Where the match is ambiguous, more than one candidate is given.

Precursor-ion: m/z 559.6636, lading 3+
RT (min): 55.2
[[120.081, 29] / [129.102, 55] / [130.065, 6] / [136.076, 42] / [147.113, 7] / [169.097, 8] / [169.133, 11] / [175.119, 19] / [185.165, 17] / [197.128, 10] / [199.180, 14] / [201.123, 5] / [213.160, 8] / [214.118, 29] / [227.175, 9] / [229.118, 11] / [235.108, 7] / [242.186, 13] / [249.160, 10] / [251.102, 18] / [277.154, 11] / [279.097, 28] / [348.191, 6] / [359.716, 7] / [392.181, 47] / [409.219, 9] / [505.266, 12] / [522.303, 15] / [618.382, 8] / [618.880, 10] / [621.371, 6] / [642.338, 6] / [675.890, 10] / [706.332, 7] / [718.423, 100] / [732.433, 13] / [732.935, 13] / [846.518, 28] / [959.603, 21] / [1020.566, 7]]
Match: GGVIDYLLKPVIFSR
Certainty: 99%
Modifications: none | Chemical formula: C80H129N19O20 | Calculated monoisotopic mass: 1675.9661 Da | Precursor mass error: +1.7 ppm | Matched intensity: 86% | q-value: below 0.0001 | Source protein: Transcriptional regulatory protein (VSAL_I2186, B6EIK1) | Location: 99-113
Peak annotations: imm. F (120.081), imm. Y (136.076), int PV-CO (169.133), y1 (175.119), int VI-CO (185.165), int PV (197.128), int LL-CO (199.180), int ID-CO (201.123), int VI (213.160), b3 (214.118), int LL (227.175), int ID (229.118), int FS (235.108), int LK (242.186), int YL-CO (249.160), int DY-CO (251.102), int YL (277.154), int DY (279.097), int IFS (348.191), y6^2 (359.716), int IDY (392.181), y3 (409.219), int IDYL (505.266), y4 (522.303), y10^2 (618.382), y10^2 iso1 (618.880), y5 (621.371), y11^2 (675.890), y6 (718.423), y12^2 (732.433), y12^2 iso1 (732.935), y7 (846.518), y8 (959.603)

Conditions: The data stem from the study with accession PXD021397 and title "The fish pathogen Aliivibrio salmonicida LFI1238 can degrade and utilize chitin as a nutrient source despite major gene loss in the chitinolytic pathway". This sample is of Aliivibrio salmonicida LFI1238 origin. Recorded for this sample: strain: LFI1238; medium: minimal medium with 1% beta-chitin as sole carbon source; time: mid-exponential phase. Protease used: trypsin. Precursors were fragmented using HCD; instrument: Q Exactive.